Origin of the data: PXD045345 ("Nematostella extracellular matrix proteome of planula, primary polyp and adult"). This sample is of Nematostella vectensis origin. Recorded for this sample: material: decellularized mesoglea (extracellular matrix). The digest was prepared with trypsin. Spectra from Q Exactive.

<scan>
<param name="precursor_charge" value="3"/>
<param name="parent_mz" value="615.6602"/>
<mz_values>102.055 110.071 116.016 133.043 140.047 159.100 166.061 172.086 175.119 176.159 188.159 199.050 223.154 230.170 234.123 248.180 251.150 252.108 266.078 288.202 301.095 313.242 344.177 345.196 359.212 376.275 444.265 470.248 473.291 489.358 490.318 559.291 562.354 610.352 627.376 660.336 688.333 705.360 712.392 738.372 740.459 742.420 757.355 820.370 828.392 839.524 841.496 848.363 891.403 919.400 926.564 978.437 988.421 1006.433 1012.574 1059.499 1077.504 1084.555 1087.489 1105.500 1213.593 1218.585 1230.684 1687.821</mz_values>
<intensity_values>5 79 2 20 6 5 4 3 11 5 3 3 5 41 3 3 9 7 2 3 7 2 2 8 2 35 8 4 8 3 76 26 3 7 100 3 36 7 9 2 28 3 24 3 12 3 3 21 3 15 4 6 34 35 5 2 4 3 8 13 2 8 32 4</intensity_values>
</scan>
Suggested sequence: (tmt)-DVDEC(cam)ASVLHNK(tmt)
How sure: 99%
Alternative assignments: nothing close
Theoretical neutral mass: 1843.9504 Da
Error: +4.5 ppm
Intensity explained: 78%
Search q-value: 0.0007
Protein match: EGF-like domain-containing protein (NEMVEDRAFT_v1g80370, A7RGE4)
Protein's organism: Nematostella vectensis
Fragment ions: 376.275 (y1), 490.318 (y2), 627.376 (y3), 740.459 (y4), 839.524 (y5), 926.564 (y6), 345.196 (b1), 444.265 (b2), 559.291 (b3), 688.333 (b4), 848.363 (b5), 919.400 (b6), 1006.433 (b7), 1105.500 (b8), 1218.585 (b9), 473.291 (y2-NH3), 610.352 (y3-NH3), 988.421 (b7-H2O), 1087.489 (b8-H2O), 660.336 (a4), 820.370 (a5), 891.403 (a6), 978.437 (a7), 1077.504 (a8), 223.154 (int. LH-CO), 251.150 (int. LH), 252.108 (int. HN), 102.055 (Imm-E), 110.071 (Imm-H), 133.043 (Imm-C(cam)), 230.170 (intact tag)